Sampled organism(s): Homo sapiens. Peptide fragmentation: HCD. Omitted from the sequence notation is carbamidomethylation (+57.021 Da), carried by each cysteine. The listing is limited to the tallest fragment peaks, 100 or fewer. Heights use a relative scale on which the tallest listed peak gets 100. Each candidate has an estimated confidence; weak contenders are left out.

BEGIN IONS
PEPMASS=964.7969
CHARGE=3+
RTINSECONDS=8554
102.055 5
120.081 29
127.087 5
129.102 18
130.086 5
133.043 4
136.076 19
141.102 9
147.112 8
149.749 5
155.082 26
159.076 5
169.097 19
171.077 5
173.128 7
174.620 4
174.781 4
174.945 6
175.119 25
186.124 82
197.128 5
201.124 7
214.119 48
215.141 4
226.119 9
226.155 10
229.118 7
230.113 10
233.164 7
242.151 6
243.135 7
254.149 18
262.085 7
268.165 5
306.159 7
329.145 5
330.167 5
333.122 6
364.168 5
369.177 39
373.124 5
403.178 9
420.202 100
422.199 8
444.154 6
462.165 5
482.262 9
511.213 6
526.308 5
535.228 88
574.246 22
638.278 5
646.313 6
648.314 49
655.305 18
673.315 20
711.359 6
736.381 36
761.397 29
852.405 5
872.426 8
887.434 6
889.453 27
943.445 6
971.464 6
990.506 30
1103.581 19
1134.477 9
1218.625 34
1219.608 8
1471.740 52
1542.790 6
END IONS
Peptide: Q[+0.9840]GSSGGEVTVEMNAAPGTDLTKLLNDMR
Estimated confidence: 35%
Other candidates: QGSSGGEVTVEMN[+0.9840]AAPGTDLTKLLNDMR (20%)
Positional isomers that this scan does not fully resolve.
Annotated peaks (first sequence):
* 175.119 = y1
* 306.159 = y2
* 535.228 = y4
* 648.314 = y5
* 761.397 = y6
* 403.178 = y3-H2O
* 102.055 = a1
* 159.076 = a2